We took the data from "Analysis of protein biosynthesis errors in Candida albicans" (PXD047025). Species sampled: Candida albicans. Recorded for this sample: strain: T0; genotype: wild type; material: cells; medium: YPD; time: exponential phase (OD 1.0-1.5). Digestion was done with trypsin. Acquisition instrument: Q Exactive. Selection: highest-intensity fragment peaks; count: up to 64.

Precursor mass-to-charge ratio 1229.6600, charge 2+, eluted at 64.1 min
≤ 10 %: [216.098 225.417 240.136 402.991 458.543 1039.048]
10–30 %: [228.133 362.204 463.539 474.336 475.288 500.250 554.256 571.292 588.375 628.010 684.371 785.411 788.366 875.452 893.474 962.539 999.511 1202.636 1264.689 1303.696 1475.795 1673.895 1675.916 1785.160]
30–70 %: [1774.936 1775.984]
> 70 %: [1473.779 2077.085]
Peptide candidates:
1. AINSANITSLGITGQD(+57.02)SAVIISQK, 0.35
Measured neutral mass: 2457.305 Da
Peak annotations:
216.098: internal SQ
228.133: internal IN
362.204: y3
475.288: y4
554.256: b6-NH3
571.292: b6
588.375: y5
684.371: b7
785.411: b8
1202.636: y11
1303.696: y12
1473.779: y14
1673.895: y16
1774.936: y17